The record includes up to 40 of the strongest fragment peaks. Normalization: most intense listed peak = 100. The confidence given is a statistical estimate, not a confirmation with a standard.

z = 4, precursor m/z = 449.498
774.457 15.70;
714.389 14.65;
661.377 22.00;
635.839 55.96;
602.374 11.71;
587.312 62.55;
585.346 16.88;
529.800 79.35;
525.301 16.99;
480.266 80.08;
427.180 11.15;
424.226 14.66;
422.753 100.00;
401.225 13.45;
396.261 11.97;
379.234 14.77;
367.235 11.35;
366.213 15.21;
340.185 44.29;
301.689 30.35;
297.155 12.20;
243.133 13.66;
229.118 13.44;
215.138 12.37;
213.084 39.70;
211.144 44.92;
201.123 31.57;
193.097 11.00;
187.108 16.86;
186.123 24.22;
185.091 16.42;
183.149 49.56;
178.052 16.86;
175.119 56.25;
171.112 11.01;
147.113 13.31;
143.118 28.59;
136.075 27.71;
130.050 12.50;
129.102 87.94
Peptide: GKPLEPDVDLEAISRR
Assignment confidence: 99%
Other possibilities: none
PTMs: none
Calculated monoisotopic mass: 1793.9636 Da
Backbone bonds with an ion: 10 of 15
Source protein: AAA+ ATPase domain-containing protein (PHATRDRAFT_17504, B7FPI1)
Location: 380-395
Precursor neutral mass: 1793.963 Da
Stretches of unproven order: G1-K2, P3-L4, A12-R15
Marked peaks: y_1 175.12, internal PL-CO 183.15, internal PD-CO 185.09, b_2 186.12, internal IS 201.12, internal PL 211.14, internal PD 213.08, internal LE-CO 215.14, internal DL 229.12, internal LE 243.13, y_5^2 301.69, internal PLE 340.19, y_6^2 366.21, b_4-NH3 379.23, b_4 396.26, y_3-NH3 401.23, y_7^2 422.75, y_11^3 424.23, internal PDVD 427.18, y_8^2 480.27, b_5 525.30, y_9^2 529.80, y_5-NH3 585.35, y_10^2 587.31, y_5 602.37, y_11^2 635.84, y_6-NH3 714.39

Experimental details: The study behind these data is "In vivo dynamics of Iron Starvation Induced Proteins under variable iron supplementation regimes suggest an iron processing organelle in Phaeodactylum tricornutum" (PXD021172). Species: Phaeodactylum tricornutum. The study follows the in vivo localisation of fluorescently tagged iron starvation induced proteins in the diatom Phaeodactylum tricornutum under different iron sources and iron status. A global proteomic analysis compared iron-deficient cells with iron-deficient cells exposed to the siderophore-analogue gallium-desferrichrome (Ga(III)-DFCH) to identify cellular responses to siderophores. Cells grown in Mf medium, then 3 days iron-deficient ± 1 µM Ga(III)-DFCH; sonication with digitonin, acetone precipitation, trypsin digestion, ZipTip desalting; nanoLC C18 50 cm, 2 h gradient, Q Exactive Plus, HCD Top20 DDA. Conditions of this sample: material: cells. enzyme=trypsin. The mass spectrometer used for acquisition was Q Exactive Plus.